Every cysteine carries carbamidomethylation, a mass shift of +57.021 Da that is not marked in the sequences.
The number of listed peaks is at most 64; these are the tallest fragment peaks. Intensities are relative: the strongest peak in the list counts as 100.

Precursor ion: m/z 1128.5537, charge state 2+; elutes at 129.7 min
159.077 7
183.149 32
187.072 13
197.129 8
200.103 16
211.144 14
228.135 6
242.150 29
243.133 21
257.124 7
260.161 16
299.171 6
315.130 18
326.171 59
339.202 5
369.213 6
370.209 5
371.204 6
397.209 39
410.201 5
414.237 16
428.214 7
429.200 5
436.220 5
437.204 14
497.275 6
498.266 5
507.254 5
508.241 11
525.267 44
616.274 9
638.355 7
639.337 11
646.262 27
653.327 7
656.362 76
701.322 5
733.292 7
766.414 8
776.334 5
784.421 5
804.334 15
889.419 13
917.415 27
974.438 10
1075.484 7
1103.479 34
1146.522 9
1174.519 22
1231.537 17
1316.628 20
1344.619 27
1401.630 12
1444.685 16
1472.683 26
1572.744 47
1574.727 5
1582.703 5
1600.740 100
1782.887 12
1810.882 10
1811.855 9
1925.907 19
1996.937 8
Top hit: VDRCDSALGEAGLGAQPIDAQI 99%
Modifications: only the fixed ones
Formula: C93H154N28O35S
Calculated mass: 2255.0852 Da
Precursor mass error: +3.4 ppm
Species: Caenorhabditis elegans
Neutral mass: 2255.093 Da
Stretches of unproven order: V1-R3, C4-D5, P17-I18, Q21-I22
Marked peaks:
* 1600.740 = b16
* 656.362 = y6
* 326.171 = internal PID
* 1572.744 = a16
* 525.267 = internal PIDAQ
* 397.209 = internal PIDA
* 1103.479 = b10
* 183.149 = internal PI-CO
* 242.150 = y2-H2O
* 646.262 = b5
* 917.415 = b8
* 1344.619 = b13
* 1472.683 = b15
* 1174.519 = b11
* 243.133 = y2-NH3
* 1316.628 = a13
* 1925.907 = b19
* 315.130 = internal DAQ
* 1231.537 = b12
* 1444.685 = a15
* 200.103 = internal AQ
* 260.161 = y2
* 804.334 = b7
* 211.144 = internal PI
* 889.419 = a8
* 187.072 = internal GE
* 1782.887 = a18
* 639.337 = y6-NH3
* 974.438 = b9
* 1810.882 = b18
* 616.274 = b12++
* 1146.522 = a11
* 766.414 = y7-H2O
* 1996.937 = b20
* 638.355 = y6-H2O
* 428.214 = y4-H2O
* 159.077 = internal SA
* 257.124 = internal GAQ
* 1075.484 = a10
* 733.292 = b6
* 228.135 = internal GLG
* 299.171 = internal AGLG
* 371.204 = b3
* 370.209 = internal LGAQ
* 776.334 = a7
* 339.202 = internal QPI
* 429.200 = y4-NH3
* 701.322 = b14++
* 784.421 = y7

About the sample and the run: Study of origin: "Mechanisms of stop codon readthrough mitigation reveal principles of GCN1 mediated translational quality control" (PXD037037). The study covers Caenorhabditis elegans and Homo sapiens. The sample was digested using trypsin. MS instrument: Q Exactive HF | fragmentation: HCD.